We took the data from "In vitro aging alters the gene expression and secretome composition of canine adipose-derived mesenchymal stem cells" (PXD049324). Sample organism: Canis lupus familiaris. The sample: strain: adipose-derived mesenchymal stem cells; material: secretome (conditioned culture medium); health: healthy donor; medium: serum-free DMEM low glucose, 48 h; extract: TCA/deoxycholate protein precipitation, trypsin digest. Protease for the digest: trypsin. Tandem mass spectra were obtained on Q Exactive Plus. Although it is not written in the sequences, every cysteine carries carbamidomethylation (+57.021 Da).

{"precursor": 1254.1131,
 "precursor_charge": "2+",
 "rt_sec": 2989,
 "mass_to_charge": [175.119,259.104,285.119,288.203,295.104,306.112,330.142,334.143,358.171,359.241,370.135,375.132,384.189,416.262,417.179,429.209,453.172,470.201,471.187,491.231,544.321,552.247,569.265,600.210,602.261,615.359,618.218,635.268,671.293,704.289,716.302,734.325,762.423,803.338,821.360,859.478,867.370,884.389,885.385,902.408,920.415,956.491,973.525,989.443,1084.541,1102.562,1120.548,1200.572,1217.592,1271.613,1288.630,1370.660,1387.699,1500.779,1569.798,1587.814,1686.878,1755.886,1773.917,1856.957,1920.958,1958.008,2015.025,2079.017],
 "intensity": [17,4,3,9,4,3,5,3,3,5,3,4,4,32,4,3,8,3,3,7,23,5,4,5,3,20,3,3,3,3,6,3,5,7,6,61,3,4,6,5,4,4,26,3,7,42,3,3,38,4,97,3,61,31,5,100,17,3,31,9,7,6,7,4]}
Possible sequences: {"VSNGAGTM(ox)SVSLVADENPFAQGALR": "99%"}
Chemical formula: C105H171N31O38S | Calculated monoisotopic mass: 2506.2122 Da | Precursor error: -0.2 ppm | Backbone bonds with an ion: 20 of 24 | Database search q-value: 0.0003 | Measured neutral mass: 2506.212 Da | Order not fixed by the main ion series: V1-G4, G6-T7
Annotation: {"y1": 175.119, "int(SNG)": 259.104, "y2": 288.203, "int(GTM(ox))": 306.112, "int(SNGA)": 330.142, "int(M(ox)SV)": 334.143, "b4": 358.171, "y3": 359.241, "y4": 416.262, "b5": 429.209, "y5": 544.321, "b7-H2O": 569.265, "y6": 615.359, "b8-H2O": 716.302, "y7": 762.423, "b9-H2O": 803.338, "y8": 859.478, "b10-H2O": 902.408, "b10": 920.415, "y9-NH3": 956.491, "y9": 973.525, "b11-H2O": 989.443, "y10": 1102.562, "y11-NH3": 1200.572, "y11": 1217.592, "y12-NH3": 1271.613, "y12": 1288.630, "y13-NH3": 1370.660, "y13": 1387.699, "y14": 1500.779, "y15-H2O": 1569.798, "y15": 1587.814, "y16": 1686.878, "y17": 1773.917, "y18-CH4SO": 1856.957, "y18": 1920.958, "y19-CH4SO": 1958.008, "y20-CH4SO": 2015.025, "y20": 2079.017}